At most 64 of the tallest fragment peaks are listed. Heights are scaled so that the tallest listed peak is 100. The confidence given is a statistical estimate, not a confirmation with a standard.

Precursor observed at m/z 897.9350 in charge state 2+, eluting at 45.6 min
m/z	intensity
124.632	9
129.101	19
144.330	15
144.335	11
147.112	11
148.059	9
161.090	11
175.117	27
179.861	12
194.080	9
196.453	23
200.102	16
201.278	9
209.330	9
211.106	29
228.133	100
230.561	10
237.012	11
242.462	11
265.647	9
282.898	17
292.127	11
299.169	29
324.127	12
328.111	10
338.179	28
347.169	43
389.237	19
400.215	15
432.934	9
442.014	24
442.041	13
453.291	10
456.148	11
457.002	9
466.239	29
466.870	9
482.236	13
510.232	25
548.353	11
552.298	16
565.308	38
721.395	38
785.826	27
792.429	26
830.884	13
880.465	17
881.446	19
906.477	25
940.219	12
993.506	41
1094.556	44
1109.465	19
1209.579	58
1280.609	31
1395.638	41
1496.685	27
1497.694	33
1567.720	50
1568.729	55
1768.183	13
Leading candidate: VQATDADTSNAGVVQYR
Probability correct: 0.99
PTMs: none; Molecular formula: C74H119N23O29; Monoisotopic mass: 1793.8544 Da; Intensity explained: 59%; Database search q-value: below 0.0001; From protein: Cadherin domain-containing protein (cdhr2, A0A671TTC0); Location: 149-165; Species: Sparus aurata; Residues the ladder does not order: V1-Q2, G12-V13
Annotated peaks: 228.133 = b2 | 1209.579 = y11 | 1568.729 = y15 iso1 | 1567.720 = y15 | 1094.556 = y10 | 993.506 = y9 | 1395.638 = y13 | 721.395 = y6 | 565.308 = y4 | 1497.694 = y14 iso1 | 1280.609 = y12 | 466.239 = y3 | 299.169 = b3 | 211.106 = b2-NH3 | 338.179 = y2 | 175.117 = y1 | 1496.685 = y14 | 792.429 = y7 | 906.477 = y8 | 200.102 = int. QA | 400.215 = b4 | 292.127 = int. QY

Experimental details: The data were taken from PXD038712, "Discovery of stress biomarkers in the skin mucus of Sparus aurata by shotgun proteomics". The sample under study is from Sparus aurata. Conditions of this sample: material: skin mucus; treatment: repeated net-handling. The protease here was trypsin. Instrument = Q Exactive.